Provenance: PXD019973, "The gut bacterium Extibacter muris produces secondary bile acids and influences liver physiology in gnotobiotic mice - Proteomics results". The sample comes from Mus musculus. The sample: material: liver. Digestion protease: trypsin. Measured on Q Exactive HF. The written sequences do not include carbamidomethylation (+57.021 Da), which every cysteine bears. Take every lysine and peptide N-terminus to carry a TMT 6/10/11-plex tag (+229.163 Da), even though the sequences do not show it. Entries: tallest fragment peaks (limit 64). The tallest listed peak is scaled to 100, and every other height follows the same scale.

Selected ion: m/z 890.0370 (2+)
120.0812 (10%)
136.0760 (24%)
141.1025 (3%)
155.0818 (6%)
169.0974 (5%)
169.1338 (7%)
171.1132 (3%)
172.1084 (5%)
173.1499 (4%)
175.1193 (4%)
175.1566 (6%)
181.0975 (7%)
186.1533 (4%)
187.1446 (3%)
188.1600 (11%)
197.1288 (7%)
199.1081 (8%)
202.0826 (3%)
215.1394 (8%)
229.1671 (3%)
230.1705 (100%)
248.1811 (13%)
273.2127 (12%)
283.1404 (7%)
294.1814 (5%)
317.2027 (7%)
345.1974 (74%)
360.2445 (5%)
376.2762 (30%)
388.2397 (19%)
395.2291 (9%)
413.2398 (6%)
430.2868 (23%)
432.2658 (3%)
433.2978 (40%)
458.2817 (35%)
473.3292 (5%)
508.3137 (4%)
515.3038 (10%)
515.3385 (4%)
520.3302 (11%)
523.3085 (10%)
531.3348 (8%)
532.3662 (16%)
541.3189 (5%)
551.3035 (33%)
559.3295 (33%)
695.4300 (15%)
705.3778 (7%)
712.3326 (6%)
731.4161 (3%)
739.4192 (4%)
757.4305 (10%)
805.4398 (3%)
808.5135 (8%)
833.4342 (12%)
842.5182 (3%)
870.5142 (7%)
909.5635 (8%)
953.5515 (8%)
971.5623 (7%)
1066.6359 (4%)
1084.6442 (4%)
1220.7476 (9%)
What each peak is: 230.1705 whole tag | 345.1974 b1 | 433.2978 y2 | 458.2817 b2 | 559.3295 b3 | 376.2762 y1 | 136.0760 imm. Y | 430.2868 a2 | 532.3662 y3 | 695.4300 y4 | 757.4305 b5 | 1220.7476 y9 | 531.3348 a3 | 953.5515 b7-H2O | 199.1081 int. TP | 808.5135 y5 | 909.5635 y6 | 215.1394 int. IT | 870.5142 b6 | 317.2027 a1 | 181.0975 int. TP-H2O | 971.5623 b7 | 197.1288 int. IT-H2O | 413.2398 int. ITPT | 541.3189 b3-H2O | 515.3385 y3-NH3 | 739.4192 b5-H2O | 1066.6359 b8-H2O | 1084.6442 b8 | 842.5182 a6 | 187.1446 int. IT-CO | 171.1132 int. TP-CO
Ranking:
1. DITPTLTLYVGK, confident, 99%
Mods: only the fixed ones
Elemental formula: C77[13C]8H141N15[15N]2O23
Calculated mass: 1778.0595 Da
Precursor error: -0.0 ppm
Bonds covered: 10 of 11
Protein match: Haptoglobin (Hp, Q61646)